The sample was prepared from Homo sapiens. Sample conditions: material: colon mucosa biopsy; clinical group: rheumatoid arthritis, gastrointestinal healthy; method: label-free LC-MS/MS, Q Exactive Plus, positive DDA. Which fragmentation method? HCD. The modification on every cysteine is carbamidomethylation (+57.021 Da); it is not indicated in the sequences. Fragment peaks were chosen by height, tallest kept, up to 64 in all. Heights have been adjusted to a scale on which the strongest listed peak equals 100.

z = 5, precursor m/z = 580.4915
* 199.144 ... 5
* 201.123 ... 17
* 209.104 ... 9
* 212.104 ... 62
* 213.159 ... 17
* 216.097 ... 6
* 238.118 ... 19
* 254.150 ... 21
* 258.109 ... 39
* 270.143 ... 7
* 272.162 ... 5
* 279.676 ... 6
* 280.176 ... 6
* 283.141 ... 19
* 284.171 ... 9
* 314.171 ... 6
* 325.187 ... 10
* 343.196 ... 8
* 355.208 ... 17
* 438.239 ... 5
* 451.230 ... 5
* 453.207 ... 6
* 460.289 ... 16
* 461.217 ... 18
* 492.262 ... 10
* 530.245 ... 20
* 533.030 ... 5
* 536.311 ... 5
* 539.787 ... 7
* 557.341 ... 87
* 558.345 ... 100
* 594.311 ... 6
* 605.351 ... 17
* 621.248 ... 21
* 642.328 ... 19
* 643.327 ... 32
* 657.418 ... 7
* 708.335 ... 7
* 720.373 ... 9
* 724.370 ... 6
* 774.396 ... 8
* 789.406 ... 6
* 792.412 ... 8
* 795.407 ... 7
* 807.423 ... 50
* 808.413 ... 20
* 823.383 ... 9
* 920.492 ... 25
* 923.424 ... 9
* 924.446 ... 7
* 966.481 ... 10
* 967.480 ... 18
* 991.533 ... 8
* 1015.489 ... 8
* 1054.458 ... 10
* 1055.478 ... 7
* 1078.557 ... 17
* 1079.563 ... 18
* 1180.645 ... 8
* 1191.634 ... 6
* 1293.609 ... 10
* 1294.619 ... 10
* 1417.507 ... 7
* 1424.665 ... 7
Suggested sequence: ADALTNAVAHVDDMPNALSALSDLHAHK as its M+1 isotope
Conf.: probable, 90%
PTMs: none; Elemental formula: C123H197N37O42S; Share of listed intensity explained: 36%; Cleavages seen: 14 of 27; Organism: Homo sapiens; Neutral mass: 2897.421 Da (M+1 peak)
Fragment annotation: y2 +HK (284.171) | y3 +A (355.208) | y4 +H (492.262) | y5 +L (605.351) | y6 +D (720.373) | y7 +S (807.423) | y8 +L (920.492) | y9 +A (991.533) | y10 +S (1078.557) | y10²⁺ (539.787) | y11 +L (1191.634) | y18²⁺ (967.480) | b3 +ADA (258.109) | b13 (1293.609) | b14 +M (1424.665) | y7-H2O (789.406) | prec³⁺ (966.481) | internal-ALS-H2O (254.150) | internal-ALS (272.162) | internal-PNA (283.141) | internal-ALSA (343.196) | internal-SDLH (453.207) | y10+i (1079.563) | b13+i (1294.619)